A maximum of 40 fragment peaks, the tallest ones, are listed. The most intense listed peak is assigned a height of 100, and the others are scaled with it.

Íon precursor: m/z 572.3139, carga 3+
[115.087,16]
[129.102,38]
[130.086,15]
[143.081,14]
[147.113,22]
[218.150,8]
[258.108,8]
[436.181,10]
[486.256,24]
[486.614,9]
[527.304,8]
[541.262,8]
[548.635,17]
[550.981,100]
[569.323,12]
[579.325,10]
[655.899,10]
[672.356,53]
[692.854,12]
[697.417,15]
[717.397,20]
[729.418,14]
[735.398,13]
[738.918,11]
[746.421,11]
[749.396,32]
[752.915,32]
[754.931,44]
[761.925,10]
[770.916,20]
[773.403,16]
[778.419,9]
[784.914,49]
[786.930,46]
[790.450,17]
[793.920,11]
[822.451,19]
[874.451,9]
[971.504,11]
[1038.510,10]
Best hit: AADM[Oxidation]LSGPRRAEILAK 0.90
Chemical formula: C72H127N23O23S
Calculated mass: 1713.9196 Da
Cleavages seen: 7 of 15
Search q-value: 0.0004
Protein: Delta-1-pyrroline-5-carboxylate dehydrogenase, mitochondrial (ALDH4A1, P30038)
Measured neutral mass: 1713.920 Da
Order not fixed by the main ion series: L5-I13
Ion assignments: 550.981 -> prec-CH4SO+++ | 784.914 -> b15++ | 786.930 -> y14++ | 754.931 -> y14-CH4SO++ | 129.102 -> y1-H2O | 749.396 -> b14++ | 147.113 -> y1 | 822.451 -> y15++ | 790.450 -> y15-CH4SO++ | 548.635 -> y15+++ | 115.087 -> a2 | 697.417 -> y13-CH4SO++ | 130.086 -> y1-NH3 | 729.418 -> y13++ | 143.081 -> b2 | 692.854 -> b13++ | 655.899 -> y12++ | 778.419 -> y14-NH3++ | 486.614 -> y13+++ | 541.262 -> b6-CH4SO | 218.150 -> y2 | 258.108 -> b3
Likely co-fragmented peptide: NGPTTPEADKI (2+, m/z 571.79): 672.356 -> y6 | 773.403 -> y7 | 874.451 -> y8 | 971.504 -> y9

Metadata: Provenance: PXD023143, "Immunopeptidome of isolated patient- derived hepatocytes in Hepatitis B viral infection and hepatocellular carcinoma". Biological source: Homo sapiens. Recorded for this sample: extract: HLA-I bound peptides (immunoprecipitation). Digestion protocol: none (no protease). Precursors were fragmented using HCD; instrument: Orbitrap Fusion Lumos.